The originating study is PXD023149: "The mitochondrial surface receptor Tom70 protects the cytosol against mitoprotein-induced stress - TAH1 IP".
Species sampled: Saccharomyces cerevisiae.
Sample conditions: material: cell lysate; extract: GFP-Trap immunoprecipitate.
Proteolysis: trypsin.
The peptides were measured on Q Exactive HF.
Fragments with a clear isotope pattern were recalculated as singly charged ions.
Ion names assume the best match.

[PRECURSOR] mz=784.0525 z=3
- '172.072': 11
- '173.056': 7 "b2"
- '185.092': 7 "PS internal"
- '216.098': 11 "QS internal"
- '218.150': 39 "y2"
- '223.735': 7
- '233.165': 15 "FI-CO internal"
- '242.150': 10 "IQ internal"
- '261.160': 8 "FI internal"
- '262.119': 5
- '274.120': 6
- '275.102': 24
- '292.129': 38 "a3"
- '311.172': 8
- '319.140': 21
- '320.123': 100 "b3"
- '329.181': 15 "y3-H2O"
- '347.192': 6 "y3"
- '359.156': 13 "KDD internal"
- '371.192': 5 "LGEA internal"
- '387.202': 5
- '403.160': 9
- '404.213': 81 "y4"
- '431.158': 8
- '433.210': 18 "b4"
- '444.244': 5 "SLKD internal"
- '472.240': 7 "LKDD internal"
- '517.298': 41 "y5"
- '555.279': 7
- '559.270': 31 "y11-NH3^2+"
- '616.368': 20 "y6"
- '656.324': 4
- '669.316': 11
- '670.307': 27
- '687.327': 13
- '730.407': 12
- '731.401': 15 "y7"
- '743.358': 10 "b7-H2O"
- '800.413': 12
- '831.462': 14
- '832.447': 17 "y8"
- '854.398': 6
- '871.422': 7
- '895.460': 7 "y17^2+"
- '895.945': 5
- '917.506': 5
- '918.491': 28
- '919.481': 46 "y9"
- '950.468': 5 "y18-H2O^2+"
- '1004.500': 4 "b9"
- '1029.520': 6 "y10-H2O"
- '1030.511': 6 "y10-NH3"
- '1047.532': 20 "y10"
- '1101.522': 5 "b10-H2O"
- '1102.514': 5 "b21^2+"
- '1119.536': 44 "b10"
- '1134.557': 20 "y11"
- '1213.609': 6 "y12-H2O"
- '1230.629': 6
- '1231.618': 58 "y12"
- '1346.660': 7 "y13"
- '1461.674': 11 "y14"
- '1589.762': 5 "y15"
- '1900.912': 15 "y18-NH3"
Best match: N(deam)GFIQSLKDDPSQSTN(deam)VLGEAK, 0.65; or N(deam)GFIQSLKDDPSQ(deam)STNVLGEAK, 0.30
Too few site-determining ions to place the modification firmly.
Protein: Immunoglobulin G-binding protein A (spa, P38507) | Measured neutral mass: 2349.136 Da